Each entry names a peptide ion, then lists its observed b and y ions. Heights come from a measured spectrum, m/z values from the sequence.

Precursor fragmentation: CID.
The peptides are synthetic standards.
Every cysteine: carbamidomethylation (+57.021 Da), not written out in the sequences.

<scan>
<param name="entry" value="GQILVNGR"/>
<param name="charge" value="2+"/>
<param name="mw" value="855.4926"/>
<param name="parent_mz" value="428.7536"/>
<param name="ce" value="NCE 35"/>
<peak_list>
<peak mz="175.119" intensity="1129" annotation="y1"/>
<peak mz="186.087" intensity="4915" annotation="b2"/>
<peak mz="223.130" intensity="59" annotation="y4²⁺"/>
<peak mz="232.140" intensity="511" annotation="y2"/>
<peak mz="299.171" intensity="5171" annotation="b3"/>
<peak mz="336.214" intensity="1331" annotation="y6²⁺"/>
<peak mz="346.183" intensity="2915" annotation="y3"/>
<peak mz="400.243" intensity="1210" annotation="y7²⁺"/>
<peak mz="412.255" intensity="4106" annotation="b4"/>
<peak mz="445.252" intensity="5332" annotation="y4"/>
<peak mz="511.324" intensity="2377" annotation="b5"/>
<peak mz="558.336" intensity="10000" annotation="y5"/>
<peak mz="625.367" intensity="313" annotation="b6"/>
<peak mz="671.420" intensity="7490" annotation="y6"/>
<peak mz="682.388" intensity="418" annotation="b7"/>
</peak_list>
</scan>

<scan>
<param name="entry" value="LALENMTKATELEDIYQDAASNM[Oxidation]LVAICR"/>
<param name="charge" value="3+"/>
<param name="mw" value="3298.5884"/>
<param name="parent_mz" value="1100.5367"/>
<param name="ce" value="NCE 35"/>
<peak_list>
<peak mz="335.150" intensity="778" annotation="y2"/>
<peak mz="427.255" intensity="68" annotation="b4"/>
<peak mz="448.234" intensity="1235" annotation="y3"/>
<peak mz="451.244" intensity="75" annotation="b8²⁺"/>
<peak mz="519.271" intensity="6655" annotation="y4"/>
<peak mz="540.270" intensity="75" annotation="y9²⁺"/>
<peak mz="541.298" intensity="227" annotation="b5"/>
<peak mz="575.789" intensity="185" annotation="y10²⁺"/>
<peak mz="601.808" intensity="214" annotation="b11²⁺"/>
<peak mz="611.308" intensity="41" annotation="y11²⁺"/>
<peak mz="618.339" intensity="1543" annotation="y5"/>
<peak mz="658.350" intensity="103" annotation="b12²⁺"/>
<peak mz="672.339" intensity="107" annotation="b6"/>
<peak mz="731.423" intensity="1410" annotation="y6"/>
<peak mz="732.850" intensity="504" annotation="y13²⁺"/>
<peak mz="773.386" intensity="350" annotation="b7"/>
<peak mz="780.385" intensity="699" annotation="b14²⁺"/>
<peak mz="814.382" intensity="843" annotation="y14²⁺"/>
<peak mz="836.927" intensity="535" annotation="b15²⁺"/>
<peak mz="878.459" intensity="830" annotation="y7"/>
<peak mz="901.481" intensity="493" annotation="b8"/>
<peak mz="928.438" intensity="222" annotation="y16²⁺"/>
<peak mz="972.518" intensity="418" annotation="b9"/>
<peak mz="982.488" intensity="274" annotation="b17²⁺"/>
<peak mz="992.502" intensity="1967" annotation="y8"/>
<peak mz="1040.001" intensity="762" annotation="b18²⁺"/>
<peak mz="1049.501" intensity="508" annotation="y18²⁺"/>
<peak mz="1073.566" intensity="1245" annotation="b10"/>
<peak mz="1075.520" intensity="1537" annotation="b19²⁺"/>
<peak mz="1079.534" intensity="4570" annotation="y9"/>
<peak mz="1111.038" intensity="145" annotation="b20²⁺"/>
<peak mz="1150.571" intensity="1429" annotation="y10"/>
<peak mz="1154.554" intensity="850" annotation="b21²⁺"/>
<peak mz="1164.546" intensity="407" annotation="y20²⁺"/>
<peak mz="1202.609" intensity="980" annotation="b11"/>
<peak mz="1211.576" intensity="750" annotation="b22²⁺"/>
<peak mz="1221.608" intensity="695" annotation="y11"/>
<peak mz="1264.112" intensity="168" annotation="y22²⁺"/>
<peak mz="1285.094" intensity="858" annotation="b23²⁺"/>
<peak mz="1314.636" intensity="352" annotation="y23²⁺"/>
<peak mz="1315.693" intensity="344" annotation="b12"/>
<peak mz="1336.635" intensity="779" annotation="y12"/>
<peak mz="1341.635" intensity="1912" annotation="b24²⁺"/>
<peak mz="1391.170" intensity="10000" annotation="b25²⁺"/>
<peak mz="1426.688" intensity="3628" annotation="b26²⁺"/>
<peak mz="1437.177" intensity="122" annotation="y25²⁺"/>
<peak mz="1444.735" intensity="613" annotation="b13"/>
<peak mz="1464.693" intensity="554" annotation="y13"/>
<peak mz="1483.230" intensity="6606" annotation="b27²⁺"/>
<peak mz="1558.241" intensity="178" annotation="y27²⁺"/>
<peak mz="1559.762" intensity="555" annotation="b14"/>
<peak mz="1563.246" intensity="537" annotation="b28²⁺"/>
<peak mz="1627.757" intensity="496" annotation="y14"/>
<peak mz="1672.846" intensity="1453" annotation="b15"/>
<peak mz="1740.841" intensity="28" annotation="y15"/>
<peak mz="1835.910" intensity="283" annotation="b16"/>
<peak mz="1855.868" intensity="36" annotation="y16"/>
<peak mz="1963.968" intensity="41" annotation="b17"/>
</peak_list>
</scan>

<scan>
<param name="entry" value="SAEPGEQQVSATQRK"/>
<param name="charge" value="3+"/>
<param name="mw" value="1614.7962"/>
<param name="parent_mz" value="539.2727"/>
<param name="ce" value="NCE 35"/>
<peak_list>
<peak mz="159.076" intensity="171" annotation="b2"/>
<peak mz="216.140" intensity="3" annotation="y3²⁺"/>
<peak mz="266.664" intensity="11" annotation="y4²⁺"/>
<peak mz="288.119" intensity="541" annotation="b3"/>
<peak mz="302.182" intensity="8" annotation="y5²⁺"/>
<peak mz="303.214" intensity="1" annotation="y2"/>
<peak mz="345.698" intensity="32" annotation="y6²⁺"/>
<peak mz="385.172" intensity="19" annotation="b4"/>
<peak mz="395.233" intensity="53" annotation="y7²⁺"/>
<peak mz="431.272" intensity="4" annotation="y3"/>
<peak mz="442.193" intensity="12" annotation="b5"/>
<peak mz="459.262" intensity="57" annotation="y8²⁺"/>
<peak mz="523.291" intensity="258" annotation="y9²⁺"/>
<peak mz="571.236" intensity="7" annotation="b6"/>
<peak mz="587.812" intensity="35" annotation="y10²⁺"/>
<peak mz="603.357" intensity="7" annotation="y5"/>
<peak mz="616.323" intensity="309" annotation="y11²⁺"/>
<peak mz="664.849" intensity="10000" annotation="y12²⁺"/>
<peak mz="690.389" intensity="11" annotation="y6"/>
<peak mz="699.294" intensity="4" annotation="b7"/>
<peak mz="729.371" intensity="1729" annotation="y13²⁺"/>
<peak mz="735.353" intensity="13" annotation="b14²⁺"/>
<peak mz="789.458" intensity="3" annotation="y7"/>
<peak mz="827.353" intensity="2" annotation="b8"/>
<peak mz="917.516" intensity="1" annotation="y8"/>
<peak mz="926.421" intensity="2" annotation="b9"/>
<peak mz="1045.575" intensity="1" annotation="y9"/>
<peak mz="1084.491" intensity="1" annotation="b11"/>
<peak mz="1174.617" intensity="1" annotation="y10"/>
</peak_list>
</scan>